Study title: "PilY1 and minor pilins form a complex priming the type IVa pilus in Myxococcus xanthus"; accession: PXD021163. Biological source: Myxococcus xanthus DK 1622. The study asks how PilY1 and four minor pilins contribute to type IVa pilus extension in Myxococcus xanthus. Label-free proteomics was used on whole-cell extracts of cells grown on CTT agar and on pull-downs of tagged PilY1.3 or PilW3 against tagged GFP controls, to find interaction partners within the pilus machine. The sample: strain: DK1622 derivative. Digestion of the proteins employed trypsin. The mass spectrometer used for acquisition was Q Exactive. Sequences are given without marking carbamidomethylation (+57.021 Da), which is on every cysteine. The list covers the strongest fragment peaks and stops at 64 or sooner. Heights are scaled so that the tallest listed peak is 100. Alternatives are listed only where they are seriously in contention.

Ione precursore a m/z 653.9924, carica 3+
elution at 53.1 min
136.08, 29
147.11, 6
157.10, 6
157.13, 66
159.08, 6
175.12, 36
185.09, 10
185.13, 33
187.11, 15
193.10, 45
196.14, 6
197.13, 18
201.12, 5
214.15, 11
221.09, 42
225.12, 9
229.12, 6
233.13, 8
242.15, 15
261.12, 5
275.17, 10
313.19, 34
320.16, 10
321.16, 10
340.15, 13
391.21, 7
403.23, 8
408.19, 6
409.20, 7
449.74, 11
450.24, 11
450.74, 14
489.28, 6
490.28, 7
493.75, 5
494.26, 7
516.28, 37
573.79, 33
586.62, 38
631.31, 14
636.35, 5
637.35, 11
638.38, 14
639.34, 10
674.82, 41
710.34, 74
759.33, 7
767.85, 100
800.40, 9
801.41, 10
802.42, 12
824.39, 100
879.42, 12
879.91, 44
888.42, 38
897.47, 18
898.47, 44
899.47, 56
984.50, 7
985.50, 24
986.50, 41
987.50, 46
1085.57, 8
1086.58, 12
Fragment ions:
* 175.12 = y1 +R
* 403.23 = y3 +VE
* 516.28 = y8^2
* 573.79 = y9^2 +D
* 631.31 = y10^2 +D
* 674.82 = y11^2 +S
* 710.34 = y12^2 +A
* 767.85 = y13^2 +D
* 824.39 = y14^2 +L
* 888.42 = y15^2 +Q
* 185.13 = b2 +AL
* 313.19 = b3 +Q
* 759.33 = y13-NH3^2
* 879.42 = y15-H2O^2
* 879.91 = y15-NH3^2
* 157.13 = a2
* 159.08 = int AS
* 201.12 = int LD-CO
* 214.15 = int LQ-CO
* 229.12 = int LD
* 242.15 = int LQ
Candidates:
  ALQLDASDDTLREEVER (confidence 0.99)
Modified residues: none; Calculated monoisotopic mass: 1958.9545 Da; Backbone bonds with an ion: 10 of 16; Source protein: Adventurous gliding motility protein AgmK (agmK, Q1D2V1); Position in protein: 2553-2569; Organism: Myxococcus xanthus